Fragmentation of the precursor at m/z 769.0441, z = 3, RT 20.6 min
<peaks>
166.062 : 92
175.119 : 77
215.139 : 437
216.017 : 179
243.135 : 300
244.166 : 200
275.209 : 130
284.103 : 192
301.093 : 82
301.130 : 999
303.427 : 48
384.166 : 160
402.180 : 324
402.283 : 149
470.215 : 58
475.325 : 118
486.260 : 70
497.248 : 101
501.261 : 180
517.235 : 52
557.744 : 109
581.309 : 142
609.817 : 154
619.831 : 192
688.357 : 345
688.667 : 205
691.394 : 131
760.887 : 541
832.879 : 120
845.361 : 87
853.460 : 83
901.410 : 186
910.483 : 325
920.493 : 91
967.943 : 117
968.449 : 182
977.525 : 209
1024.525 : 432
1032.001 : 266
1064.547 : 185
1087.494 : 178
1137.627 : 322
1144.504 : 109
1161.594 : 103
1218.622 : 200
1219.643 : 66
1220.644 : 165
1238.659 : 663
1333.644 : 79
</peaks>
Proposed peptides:
1) IEKDEKNDDGPSGQTSESLKK: 0.99
PTMs: none; Chemical formula: C94H157N27O40; Calculated mass: 2304.1081 Da; Backbone bonds with an ion: 12 of 20; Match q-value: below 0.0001; Protein: SAFB-like transcription modulator (Sltm, Q8CH25); Species: Mus musculus
Ion assignments: {"a2": 215.139, "b2": 243.135, "y2": 275.209, "y4": 475.325, "b4": 486.260, "internal KDEK": 501.261, "y11++": 581.309, "y12++": 609.817, "y6": 691.394, "y8": 920.493, "y18++": 967.943, "y18++ isotope": 968.449, "y9": 977.525, "y19++": 1032.001, "y10": 1064.547, "b9": 1087.494, "b10": 1144.504, "y11": 1161.594, "y12": 1218.622, "y13": 1333.644}
Probably co-isolated: YHTINGHNAEVRK, 2+, precursor 769.89. Ions: b2 301.130, y3 402.283, y7 853.460, y8 910.483, y9 1024.525, y11 1238.659

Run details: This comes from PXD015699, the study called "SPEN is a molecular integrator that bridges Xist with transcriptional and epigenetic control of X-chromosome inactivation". Origin (species): Mus musculus. Sample conditions: material: nuclear extract; extract: GFP-trap immunoprecipitate. The proteins underwent trypsin digestion. Acquisition details: instrument Q Exactive HF-X, fragmentation HCD.